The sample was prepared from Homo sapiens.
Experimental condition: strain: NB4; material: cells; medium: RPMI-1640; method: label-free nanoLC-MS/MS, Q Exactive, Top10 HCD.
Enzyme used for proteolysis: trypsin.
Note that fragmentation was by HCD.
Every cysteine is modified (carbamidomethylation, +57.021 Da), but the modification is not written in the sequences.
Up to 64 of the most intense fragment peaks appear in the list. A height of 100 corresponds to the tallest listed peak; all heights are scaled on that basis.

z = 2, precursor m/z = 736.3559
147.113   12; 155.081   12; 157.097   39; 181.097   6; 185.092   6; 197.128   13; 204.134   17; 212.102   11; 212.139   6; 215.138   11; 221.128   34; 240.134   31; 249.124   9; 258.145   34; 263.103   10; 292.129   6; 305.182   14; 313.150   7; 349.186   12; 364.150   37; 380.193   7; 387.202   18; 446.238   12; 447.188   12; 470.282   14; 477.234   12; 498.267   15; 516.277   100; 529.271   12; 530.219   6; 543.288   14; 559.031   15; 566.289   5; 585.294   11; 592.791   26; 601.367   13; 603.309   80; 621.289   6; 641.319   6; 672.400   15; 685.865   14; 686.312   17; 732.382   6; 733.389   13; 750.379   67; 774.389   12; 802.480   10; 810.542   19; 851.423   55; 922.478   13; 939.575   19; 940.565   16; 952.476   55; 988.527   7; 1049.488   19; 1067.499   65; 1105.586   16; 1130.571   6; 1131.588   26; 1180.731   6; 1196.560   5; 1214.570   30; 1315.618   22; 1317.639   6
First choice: [Carbamyl]-LTFDTTFSPNTGK
How sure: 99%
Modified residues: carbamylation on the N-terminus | Elemental formula: C65H98N16O23 | Error: -1.2 ppm | Bond coverage: 11 of 12 | From protein: Non-selective voltage-gated ion channel VDAC2 (VDAC2, P45880) | Location: 108-120 | Taxon: Homo sapiens | Order not shown by the fragments: P9-N10
Marked peaks: 516.277 -> y5, 603.309 -> y6, 750.379 -> y7, 1067.499 -> y10, 851.423 -> y8, 952.476 -> y9, 157.097 -> b1, 364.150 -> internal TFD, 258.145 -> b2, 221.128 -> internal TF-CO, 240.134 -> b2-H2O, 1214.570 -> y11, 1315.618 -> y12, 1049.488 -> y10-H2O, 387.202 -> b3-H2O, 204.134 -> y2, 498.267 -> y5-H2O, 305.182 -> y3, 147.113 -> y1, 212.102 -> internal PN, 585.294 -> y6-H2O, 263.103 -> internal FD, 249.124 -> internal TF, 313.150 -> internal PNT, 621.289 -> b5, 185.092 -> internal SP, 1196.560 -> y11-H2O